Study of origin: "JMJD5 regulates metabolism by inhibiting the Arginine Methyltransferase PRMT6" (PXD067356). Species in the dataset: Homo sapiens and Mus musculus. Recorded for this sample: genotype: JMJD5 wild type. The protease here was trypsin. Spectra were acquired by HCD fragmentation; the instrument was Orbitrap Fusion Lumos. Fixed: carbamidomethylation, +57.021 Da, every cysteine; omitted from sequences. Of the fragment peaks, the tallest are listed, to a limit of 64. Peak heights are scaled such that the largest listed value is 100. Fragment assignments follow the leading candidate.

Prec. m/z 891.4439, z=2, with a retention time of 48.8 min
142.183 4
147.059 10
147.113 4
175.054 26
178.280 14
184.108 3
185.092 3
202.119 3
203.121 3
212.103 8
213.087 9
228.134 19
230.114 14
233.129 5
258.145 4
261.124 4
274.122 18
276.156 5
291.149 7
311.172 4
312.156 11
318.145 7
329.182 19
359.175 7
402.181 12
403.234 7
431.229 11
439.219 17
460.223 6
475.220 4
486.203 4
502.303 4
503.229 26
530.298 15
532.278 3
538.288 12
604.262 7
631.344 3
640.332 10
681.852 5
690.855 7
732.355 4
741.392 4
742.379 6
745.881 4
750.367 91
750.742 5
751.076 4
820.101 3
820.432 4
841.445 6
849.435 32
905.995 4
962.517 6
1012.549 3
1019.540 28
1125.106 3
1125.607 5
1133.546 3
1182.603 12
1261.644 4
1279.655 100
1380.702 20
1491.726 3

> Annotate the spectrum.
{"y1": 147.113, "y2": 276.156, "y3": 439.219, "y4": 538.288, "y6": 750.367, "y7": 849.435, "y8": 962.517, "y9": 1019.540, "y10": 1182.603, "y11": 1279.655, "y11²⁺": 640.332, "y12": 1380.702, "y12²⁺": 690.855, "b1": 175.054, "b2": 274.122, "b3": 402.181, "b4": 503.229, "y2-H2O": 258.145, "y6-H2O": 732.355, "y11-H2O": 1261.644, "y12-H2O²⁺": 681.852, "y13-NH3": 1491.726, "y13-H2O²⁺": 745.881, "b4-NH3": 486.203, "a1": 147.059, "internal-PD-CO": 185.092, "internal-QT-CO": 202.119, "internal-QT-H2O": 212.103, "internal-PD": 213.087, "internal-VQ": 228.134, "internal-QT": 230.114, "internal-PY-CO": 233.129, "internal-PY": 261.124, "internal-VQT-H2O": 311.172, "internal-VPD": 312.156, "internal-PYG": 318.145, "internal-VQT": 329.182, "internal-PYGI": 431.229, "internal-PDVY": 475.220, "internal-PYGIV": 530.298, "internal-PDVYE": 604.262}

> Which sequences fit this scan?
[+43.0058]-MVQTPYGIVPDVYEK, probability 90%

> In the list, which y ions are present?
y1, y2, y3, y4, y6, y7, y8, y9, y10, y11 and y12.

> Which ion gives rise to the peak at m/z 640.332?
The ion y11²⁺ gives the peak at m/z 640.332; it corresponds to the last 11 residues (PYGIVPDVYEK), charge 2+.

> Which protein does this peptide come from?
Dual specificity protein phosphatase 14 (DUSP14, O95147, Homo sapiens), residues 173 to 187.